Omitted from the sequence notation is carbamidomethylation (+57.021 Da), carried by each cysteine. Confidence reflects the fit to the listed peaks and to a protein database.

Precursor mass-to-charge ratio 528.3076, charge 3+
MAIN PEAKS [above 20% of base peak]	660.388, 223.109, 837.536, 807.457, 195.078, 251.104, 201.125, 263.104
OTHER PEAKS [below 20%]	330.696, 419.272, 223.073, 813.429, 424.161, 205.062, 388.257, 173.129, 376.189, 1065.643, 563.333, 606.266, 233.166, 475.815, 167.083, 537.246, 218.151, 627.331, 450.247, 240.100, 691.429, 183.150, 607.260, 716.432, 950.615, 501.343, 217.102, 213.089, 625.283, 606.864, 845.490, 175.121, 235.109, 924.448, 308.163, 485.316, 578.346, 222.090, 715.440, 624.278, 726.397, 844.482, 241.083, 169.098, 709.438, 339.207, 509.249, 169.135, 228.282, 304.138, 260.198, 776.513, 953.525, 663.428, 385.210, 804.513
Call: (+42.01)-QSLFDLPVRPGAIK - 0.85
Modifications: acetylation on the N-terminus
Molecular formula: C73H119N19O20
Theoretical neutral mass: 1581.8879 Da
Precursor neutral mass: 1581.901 Da
Residues whose order the peaks leave open: Q1-L3, P7-R9, G11-A12, I13-K14
Fragment annotation:
837.536 y8
419.272 y8++
388.257 y4
1065.643 y10
475.815 y9++
240.100 b2-H2O
950.615 y9
606.864 y11++
485.316 y5
241.083 b2-NH3
260.198 y2

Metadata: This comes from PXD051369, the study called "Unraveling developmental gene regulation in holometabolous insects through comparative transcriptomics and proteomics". Sample: Bombyx mori. Experimental condition: material: whole animal; time: egg, freshly laid (white); stage: egg. The digest was prepared with trypsin. The fragmentation method was HCD, and the measurements were made on Orbitrap Exploris 480.